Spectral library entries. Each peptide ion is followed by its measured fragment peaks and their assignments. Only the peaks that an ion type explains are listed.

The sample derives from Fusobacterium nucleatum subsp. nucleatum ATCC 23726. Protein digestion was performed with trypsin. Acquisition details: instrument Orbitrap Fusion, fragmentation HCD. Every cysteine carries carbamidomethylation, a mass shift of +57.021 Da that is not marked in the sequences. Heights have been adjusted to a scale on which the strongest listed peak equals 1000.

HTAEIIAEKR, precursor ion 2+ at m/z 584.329
110.0713 -> 1000 [immonium H]
145.0975 -> 22 [internal TA-CO]
158.0925 -> 20 [y(1)-NH3]
173.0925 -> 28 [internal TA]
175.1190 -> 309 [y(1)]
201.0871 -> 29 [internal AE]
211.1191 -> 137 [a(2)]
221.1034 -> 56 [b(2)-H2O]
239.1141 -> 500 [b(2)]
240.1346 -> 35 [internal EK-H2O]
258.1463 -> 19 [internal EK]
286.1879 -> 36 [y(2)-NH3]
292.1416 -> 26 [b(3)-H2O]
302.1357 -> 33 [internal TAE]
303.2142 -> 349 [y(2)]
314.1717 -> 47 [internal AEI]
421.1826 -> 45 [b(4)-H2O]
439.1941 -> 89 [b(4)]
486.2659 -> 48 [y(4)-NH3]
503.2942 -> 81 [y(4)]
524.2849 -> 31 [a(5)]
534.2668 -> 38 [b(5)-H2O]
552.2788 -> 51 [b(5)]
575.3231 -> 423 [parent-H2O^2+]
616.3780 -> 149 [y(5)]
647.3511 -> 24 [b(6)-H2O]
729.4628 -> 193 [y(6)]
840.4968 -> 26 [y(7)-H2O]
847.4319 -> 49 [b(8)-H2O]
858.5063 -> 180 [y(7)]
912.5150 -> 30 [y(8)-NH3]
929.5427 -> 699 [y(8)]
1012.5778 -> 46 [y(9)-H2O]
1030.5900 -> 532 [y(9)]
Conf.: 0.99